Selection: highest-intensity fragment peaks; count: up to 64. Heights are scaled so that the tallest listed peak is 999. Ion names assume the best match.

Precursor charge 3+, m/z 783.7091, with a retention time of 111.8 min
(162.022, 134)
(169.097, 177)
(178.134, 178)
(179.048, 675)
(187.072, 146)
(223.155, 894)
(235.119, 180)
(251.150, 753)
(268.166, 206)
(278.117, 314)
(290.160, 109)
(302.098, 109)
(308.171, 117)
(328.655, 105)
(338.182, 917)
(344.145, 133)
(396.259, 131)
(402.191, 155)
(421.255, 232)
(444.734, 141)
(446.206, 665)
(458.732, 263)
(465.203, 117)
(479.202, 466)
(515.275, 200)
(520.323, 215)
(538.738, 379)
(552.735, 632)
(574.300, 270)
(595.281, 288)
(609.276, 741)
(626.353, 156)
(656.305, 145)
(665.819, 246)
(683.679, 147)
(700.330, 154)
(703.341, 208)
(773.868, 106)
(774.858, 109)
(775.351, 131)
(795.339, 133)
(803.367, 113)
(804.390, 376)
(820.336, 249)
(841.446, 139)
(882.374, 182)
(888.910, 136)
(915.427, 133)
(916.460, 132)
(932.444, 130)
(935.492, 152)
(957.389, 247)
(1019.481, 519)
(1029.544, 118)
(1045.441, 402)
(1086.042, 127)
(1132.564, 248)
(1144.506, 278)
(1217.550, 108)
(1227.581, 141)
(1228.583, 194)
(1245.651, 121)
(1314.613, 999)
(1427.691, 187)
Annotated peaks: internal-PA 169.097; y1 179.048; b2 187.072; internal-PH 235.119; internal-PAV 268.166; y2 278.117; b3 302.098; internal-KPAV 396.259; y4 446.206; b8(2+) 479.202; b9(2+) 552.735; y5 574.300; b10(2+) 609.276; internal-PHFHH 656.305; b11(2+) 665.819; b12-18(2+) 700.330; y6 703.341; internal-PHFHHF 803.367; y7 804.390; b7 820.336; y8-17 915.427; y8 932.444; b8 957.389; y9 1019.481; b19(2+) 1086.042; y10 1132.564; b10 1217.550; y11 1245.651
Candidate sequences:
1. DADPHFHHFLLSQTEKPAVC(+57.02) 99%
Modified residues: carbamidomethylation on C20
Chemical formula: C105H153N29O31S
Calculated mass: 2348.1008 Da
Error: +2.0 ppm
Backbone bonds with an ion: 14 of 19
From protein: Cytokine-like nuclear factor N-PAC (GLYR1, Q49A26)

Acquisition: Sample source (organism): Homo sapiens. Conditions of this sample: material: peripheral blood mononuclear cell nuclear extract; treatment: none (nuclear proteome); extract: nuclear extract, FASP digest; method: label-free, SAX fractionation; fraction: SAX pH 6. Fragmentation used: HCD.